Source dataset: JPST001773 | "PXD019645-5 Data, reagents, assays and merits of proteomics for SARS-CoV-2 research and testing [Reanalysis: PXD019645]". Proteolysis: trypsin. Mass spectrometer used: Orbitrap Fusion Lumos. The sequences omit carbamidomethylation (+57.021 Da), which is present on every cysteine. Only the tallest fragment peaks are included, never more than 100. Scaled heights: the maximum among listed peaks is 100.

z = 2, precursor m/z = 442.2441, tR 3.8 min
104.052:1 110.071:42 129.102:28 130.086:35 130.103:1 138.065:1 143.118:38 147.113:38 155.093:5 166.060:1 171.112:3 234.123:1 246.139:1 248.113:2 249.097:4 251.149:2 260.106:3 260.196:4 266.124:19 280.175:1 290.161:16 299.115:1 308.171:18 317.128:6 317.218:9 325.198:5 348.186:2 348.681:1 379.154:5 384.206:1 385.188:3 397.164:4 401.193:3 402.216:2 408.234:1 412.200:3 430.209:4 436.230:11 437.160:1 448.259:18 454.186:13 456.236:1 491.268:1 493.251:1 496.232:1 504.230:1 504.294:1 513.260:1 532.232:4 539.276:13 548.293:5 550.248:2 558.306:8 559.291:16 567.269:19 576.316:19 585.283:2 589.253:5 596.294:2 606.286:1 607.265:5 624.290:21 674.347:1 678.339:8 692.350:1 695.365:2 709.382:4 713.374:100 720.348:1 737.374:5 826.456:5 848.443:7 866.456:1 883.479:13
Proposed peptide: GLHQMGIK [99%]
Mods: none; Chemical formula: C38H66N12O10S; Precursor mass error: -1.0 ppm; Cleavages seen: 7 of 7
What each peak is: 147.113 y(1), 260.196 y(2), 317.218 y(3), 448.259 y(4), 576.316 y(5), 713.374 y(6), 826.456 y(7), 171.112 b(2), 308.171 b(3), 436.230 b(4), 567.269 b(5), 624.290 b(6), 737.374 b(7), 129.102 y(1)-H2O, 130.086 y(1)-NH3, 559.291 y(5)-NH3, 348.681 y(6)-NH3^2+, 290.161 b(3)-H2O, 550.248 b(5)-NH3, 606.286 b(6)-H2O, 607.265 b(6)-NH3, 720.348 b(7)-NH3, 143.118 a(2), 280.175 a(3), 408.234 a(4), 539.276 a(5), 596.294 a(6), 709.382 a(7), 883.479 parent, 251.149 internal LH, 260.106 internal QM, 266.124 internal HQ, 317.128 internal QMG, 397.164 internal HQM, 430.209 internal QMGI, 454.186 internal HQMG, 104.052 imm(M), 110.071 imm(H), 130.103 y(1)-H2O isotope